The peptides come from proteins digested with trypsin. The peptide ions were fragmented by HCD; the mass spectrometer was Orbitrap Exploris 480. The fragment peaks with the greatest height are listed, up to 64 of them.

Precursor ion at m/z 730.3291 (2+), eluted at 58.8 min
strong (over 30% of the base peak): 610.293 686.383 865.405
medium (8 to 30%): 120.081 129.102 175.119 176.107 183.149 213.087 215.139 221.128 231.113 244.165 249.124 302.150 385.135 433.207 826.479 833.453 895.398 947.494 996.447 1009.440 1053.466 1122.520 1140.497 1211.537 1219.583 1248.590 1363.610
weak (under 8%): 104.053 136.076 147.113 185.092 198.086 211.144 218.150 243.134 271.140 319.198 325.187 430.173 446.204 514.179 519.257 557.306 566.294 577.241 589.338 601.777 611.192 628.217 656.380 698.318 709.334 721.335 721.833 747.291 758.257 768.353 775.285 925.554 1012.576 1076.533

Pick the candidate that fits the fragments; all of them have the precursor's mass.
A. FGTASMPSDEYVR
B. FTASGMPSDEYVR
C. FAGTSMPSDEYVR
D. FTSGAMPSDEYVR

Answer: B, FTASGMPSDEYVR. b and y ions that find a matching peak: 6 for A, 10 for B, 6 for C and 8 for D.

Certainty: 99%
What each peak is: 175.12 [y1], 566.29 [y4], 768.35 [y6], 865.41 [y7], 433.21 [y7²⁺], 996.45 [y8], 1053.47 [y9], 1140.50 [y10], 1211.54 [y11], 249.12 [b2], 231.11 [b2-H2O], 302.15 [b3-H2O], 446.20 [b5-H2O], 577.24 [b6-H2O], 221.13 [a2], 185.09 [int(PS)], 104.05 [immonium M], 120.08 [immonium F], 136.08 [immonium Y]